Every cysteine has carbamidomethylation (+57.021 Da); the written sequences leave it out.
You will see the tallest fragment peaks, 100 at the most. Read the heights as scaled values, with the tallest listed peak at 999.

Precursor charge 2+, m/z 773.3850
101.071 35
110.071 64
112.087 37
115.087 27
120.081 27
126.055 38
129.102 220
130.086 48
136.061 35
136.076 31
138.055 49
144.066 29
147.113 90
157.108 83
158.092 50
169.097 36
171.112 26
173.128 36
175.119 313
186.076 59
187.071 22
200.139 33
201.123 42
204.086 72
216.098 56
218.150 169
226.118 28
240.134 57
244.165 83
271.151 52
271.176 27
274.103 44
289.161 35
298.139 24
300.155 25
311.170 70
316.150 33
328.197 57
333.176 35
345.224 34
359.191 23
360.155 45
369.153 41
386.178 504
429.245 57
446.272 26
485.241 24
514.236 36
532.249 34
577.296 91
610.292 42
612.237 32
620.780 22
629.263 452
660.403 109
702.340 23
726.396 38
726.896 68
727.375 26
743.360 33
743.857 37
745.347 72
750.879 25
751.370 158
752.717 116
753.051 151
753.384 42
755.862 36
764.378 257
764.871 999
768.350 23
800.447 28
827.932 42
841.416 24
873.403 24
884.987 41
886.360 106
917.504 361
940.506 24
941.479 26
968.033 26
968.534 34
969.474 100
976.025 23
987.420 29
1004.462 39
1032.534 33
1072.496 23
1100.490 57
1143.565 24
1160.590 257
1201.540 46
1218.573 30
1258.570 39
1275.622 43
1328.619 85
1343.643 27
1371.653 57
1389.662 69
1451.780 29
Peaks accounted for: 175.119 y1, 345.224 y3, 446.272 y4, 660.403 y6, 917.504 y8, 1032.534 y9, 1160.590 y10, 1275.622 y11, 1389.662 y12, 271.151 b2, 386.178 b3, 514.236 b4, 629.263 b5, 886.360 b7, 987.420 b8, 1100.490 b9, 1201.540 b10, 1258.570 b11, 1371.653 b12, 157.108 y1-18, 158.092 y1-17, 271.176 y2-17, 328.197 y3-17, 429.245 y4-17, 1143.565 y10-17, 369.153 b3-17, 612.237 b5-17, 620.780 b11-18^2, 1072.496 a9, 764.378 parent-18^2, 764.871 parent-17^2, 171.112 internal-GL, 101.071 imm. Q, 112.087 imm. R-17
Sequences that fit: {"RNDQDQETITGLR": "99%"}
Modifications: none
Calculated mass: 1544.7543 Da
Mass error: +0.7 ppm
Share of listed intensity explained: 57%
Protein match: Nebulin (NEB, P20929)
Precursor neutral mass: 1544.755 Da
Order taken from the database: Q6-E7

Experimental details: Derived from Homo sapiens. Protease used: trypsin. Spectra were acquired by HCD fragmentation.